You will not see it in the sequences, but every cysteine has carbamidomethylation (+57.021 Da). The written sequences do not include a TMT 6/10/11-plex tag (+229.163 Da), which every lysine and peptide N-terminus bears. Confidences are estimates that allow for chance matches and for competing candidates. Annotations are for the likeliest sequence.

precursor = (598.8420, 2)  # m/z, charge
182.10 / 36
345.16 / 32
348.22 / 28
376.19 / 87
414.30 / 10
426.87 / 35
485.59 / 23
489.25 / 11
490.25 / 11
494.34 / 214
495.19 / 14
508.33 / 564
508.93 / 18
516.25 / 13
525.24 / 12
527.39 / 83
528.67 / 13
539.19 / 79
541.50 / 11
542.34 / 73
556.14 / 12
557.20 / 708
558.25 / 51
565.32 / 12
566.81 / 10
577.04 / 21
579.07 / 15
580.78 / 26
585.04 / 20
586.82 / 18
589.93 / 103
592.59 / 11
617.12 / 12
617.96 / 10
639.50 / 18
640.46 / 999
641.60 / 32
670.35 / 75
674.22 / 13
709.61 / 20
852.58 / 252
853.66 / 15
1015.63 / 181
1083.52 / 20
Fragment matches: 182.10 (y(1) +Y), 345.16 (y(2) +Y), 557.20 (y(4) +PD), 670.35 (y(5) +L), 527.39 (b(3) +ALL), 640.46 (b(4) +L), 852.58 (b(6) +PD), 1015.63 (b(7) +Y), 539.19 (y(4)-H2O), 589.93 (precursor-H2O++), 558.25 (y(4) isotope), 641.60 (b(4) isotope), 853.66 (b(6) isotope)
Call: ALLLPDYY
Estimated probability: 99%
Theoretical neutral mass: 1195.6692 Da; Mass error: +0.2 ppm; Matched intensity: 66%; Bonds covered: 4 of 7; Protein: Staphylococcal nuclease domain-containing protein 1 (SND1, Q7KZF4); Species: Homo sapiens; Neutral mass: 1195.669 Da

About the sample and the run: The sample under study is from Homo sapiens. Experimental condition: fraction: 17. Digestion was done with trypsin. MS2 spectra: CID, acquired on Orbitrap Fusion Lumos. Fragment tolerance: 0.5 m/z.